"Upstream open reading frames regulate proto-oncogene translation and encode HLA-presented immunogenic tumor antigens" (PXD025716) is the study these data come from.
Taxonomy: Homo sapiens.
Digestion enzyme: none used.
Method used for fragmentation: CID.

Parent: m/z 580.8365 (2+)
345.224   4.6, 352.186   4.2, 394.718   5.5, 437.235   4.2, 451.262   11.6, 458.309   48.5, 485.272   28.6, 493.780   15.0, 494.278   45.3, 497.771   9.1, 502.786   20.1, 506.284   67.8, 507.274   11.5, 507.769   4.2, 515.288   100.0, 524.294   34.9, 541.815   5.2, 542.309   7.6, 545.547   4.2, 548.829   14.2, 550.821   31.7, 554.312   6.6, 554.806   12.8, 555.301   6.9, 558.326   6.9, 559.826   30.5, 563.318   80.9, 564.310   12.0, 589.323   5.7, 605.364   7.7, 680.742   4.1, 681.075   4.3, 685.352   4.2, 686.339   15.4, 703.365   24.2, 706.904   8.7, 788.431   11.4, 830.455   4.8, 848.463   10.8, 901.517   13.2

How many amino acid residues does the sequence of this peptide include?
Residue count: 9.

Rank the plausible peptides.
RRFQDAVRL - near certain

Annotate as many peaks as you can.
352.19 b5++, 437.24 b7++, 458.31 y4+, 493.78 y8-H2O++, 502.79 y8++, 506.28 b8-H2O++, 515.29 b8++, 685.35 b5-H2O+, 686.34 b5-NH3+, 703.37 b5+, 830.46 y7-H2O+, 848.46 y7+

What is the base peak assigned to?
The m/z 515.288 peak is b8++, meaning the first 8 residues (RRFQDAVR), charge 2+.

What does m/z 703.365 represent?
The peak at m/z 703.365 comes from b5+, that is, the first 5 residues (RRFQD), charge 1+.

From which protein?
ATP-dependent 6-phosphofructokinase, platelet type (PFKP, Q01813), residues 374 to 382.

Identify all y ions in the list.
y4, y7 and y8.